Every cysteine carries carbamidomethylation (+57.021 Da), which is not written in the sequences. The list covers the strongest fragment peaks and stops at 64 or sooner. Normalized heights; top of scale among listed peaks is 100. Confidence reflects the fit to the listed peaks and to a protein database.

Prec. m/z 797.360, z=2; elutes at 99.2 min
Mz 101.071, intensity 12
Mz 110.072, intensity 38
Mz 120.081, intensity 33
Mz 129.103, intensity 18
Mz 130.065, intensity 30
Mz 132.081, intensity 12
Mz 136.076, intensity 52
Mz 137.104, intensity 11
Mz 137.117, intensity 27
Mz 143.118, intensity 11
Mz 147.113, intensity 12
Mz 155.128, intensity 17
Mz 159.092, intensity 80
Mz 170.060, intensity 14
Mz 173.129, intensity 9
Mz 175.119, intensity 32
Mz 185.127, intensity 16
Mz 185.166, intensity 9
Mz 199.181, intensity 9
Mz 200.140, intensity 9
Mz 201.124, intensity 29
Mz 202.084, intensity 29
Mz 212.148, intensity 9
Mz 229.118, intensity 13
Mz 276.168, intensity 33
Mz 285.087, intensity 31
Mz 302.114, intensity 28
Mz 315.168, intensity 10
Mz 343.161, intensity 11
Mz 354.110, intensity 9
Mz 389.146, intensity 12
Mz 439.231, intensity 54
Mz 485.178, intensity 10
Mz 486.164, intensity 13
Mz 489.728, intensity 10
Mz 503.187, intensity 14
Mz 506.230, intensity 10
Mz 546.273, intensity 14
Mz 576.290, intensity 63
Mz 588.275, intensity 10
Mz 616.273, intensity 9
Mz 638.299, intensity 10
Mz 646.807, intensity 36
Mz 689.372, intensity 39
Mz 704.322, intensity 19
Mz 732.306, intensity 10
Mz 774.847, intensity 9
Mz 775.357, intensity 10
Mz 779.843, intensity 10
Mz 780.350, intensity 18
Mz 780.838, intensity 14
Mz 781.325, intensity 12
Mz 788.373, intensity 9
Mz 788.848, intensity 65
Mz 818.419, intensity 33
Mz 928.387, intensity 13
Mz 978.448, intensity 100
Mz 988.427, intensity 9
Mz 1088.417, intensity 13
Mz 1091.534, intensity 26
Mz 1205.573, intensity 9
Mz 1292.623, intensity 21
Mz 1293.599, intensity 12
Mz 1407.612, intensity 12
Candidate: WDSNICELHYTR
Match confidence: 99%
Mods: only the fixed ones; Elemental formula: C69H100N20O22S; Calculated mass: 1592.7042 Da; From protein: E3 ubiquitin-protein ligase RNF213 (RNF213, Q63HN8); Order not shown by the fragments: none
Peak assignments:
| m/z | ion |
|---|---|
| 978.448 | y7 |
| 159.092 | imm. W |
| 788.848 | parent-17^2 |
| 576.290 | y4 |
| 439.231 | y3 |
| 136.076 | imm. Y |
| 689.372 | y5 |
| 110.072 | imm. H |
| 646.807 | y10^2 |
| 276.168 | y2 |
| 818.419 | y6 |
| 175.119 | y1 |
| 202.084 | internal SN |
| 302.114 | b2 |
| 1091.534 | y8 |
| 704.322 | y11^2 |
| 503.187 | b4 |
| 546.273 | y8^2 |
| 486.164 | b4-17 |
| 389.146 | b3 |
| 588.275 | a5 |
| 638.299 | y10-17^2 |
| 489.728 | y7^2 |
| 315.168 | internal SNI |
| 485.178 | b4-18 |
| 1205.573 | y9 |
| 616.273 | b5 |

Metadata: The origin of the sample is Homo sapiens. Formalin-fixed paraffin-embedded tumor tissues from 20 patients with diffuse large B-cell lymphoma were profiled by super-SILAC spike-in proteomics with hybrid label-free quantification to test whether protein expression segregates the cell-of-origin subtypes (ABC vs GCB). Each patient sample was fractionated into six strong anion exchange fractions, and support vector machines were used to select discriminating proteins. Conditions of this sample: material: formalin-fixed paraffin-embedded tumor tissue; clinical group: diffuse large B-cell lymphoma; mixed: patient tumor and super-SILAC cell line standard; extract: tryptic peptides, strong anion exchange fractionation. For digestion, trypsin was used. How were the ions fragmented? By HCD.